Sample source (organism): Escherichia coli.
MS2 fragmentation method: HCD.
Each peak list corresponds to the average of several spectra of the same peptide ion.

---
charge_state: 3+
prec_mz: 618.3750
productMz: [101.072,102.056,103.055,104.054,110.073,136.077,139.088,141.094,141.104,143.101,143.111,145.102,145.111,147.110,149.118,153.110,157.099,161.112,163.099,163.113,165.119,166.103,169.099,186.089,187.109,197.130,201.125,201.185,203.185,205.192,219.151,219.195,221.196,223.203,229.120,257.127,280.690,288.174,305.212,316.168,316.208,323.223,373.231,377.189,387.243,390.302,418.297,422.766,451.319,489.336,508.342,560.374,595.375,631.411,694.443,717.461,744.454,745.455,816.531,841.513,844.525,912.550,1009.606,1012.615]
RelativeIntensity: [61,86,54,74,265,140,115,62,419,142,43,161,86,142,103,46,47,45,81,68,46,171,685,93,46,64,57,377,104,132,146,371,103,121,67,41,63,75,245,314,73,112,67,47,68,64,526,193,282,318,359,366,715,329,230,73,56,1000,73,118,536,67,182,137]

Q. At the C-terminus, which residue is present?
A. Residue: lysine (K).

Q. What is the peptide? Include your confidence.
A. [+304.2054]-IAAANVPAFVSGK[+304.2054] (prob. 0.99)

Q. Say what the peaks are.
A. internal-PA-CO at 141.104, internal-PA at 169.099, internal-AN at 186.089, internal-VS at 187.109, internal-VP at 197.130, internal-AAN at 257.127, intact tag at 305.212, internal-PAF at 316.168, a1 at 390.302, b1 at 418.297, y1 at 451.319, b2 at 489.336, y2 at 508.342, b3 at 560.374, y3 at 595.375, b4 at 631.411, y4 at 694.443, a5 at 717.461, b5 at 745.455, a6 at 816.531, y5 at 841.513, b6 at 844.525, y6 at 912.550, y7 at 1009.606, b8 at 1012.615

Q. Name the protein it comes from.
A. DNA-binding protein HU-alpha (hupA, P0ACF0), residues 71 to 83.

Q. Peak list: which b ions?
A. b1, b2, b3, b4, b5, b6 and b8.

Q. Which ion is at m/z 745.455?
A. The signal at m/z 745.455 corresponds to b5, namely the first 5 residues (IAAAN), charge 1+.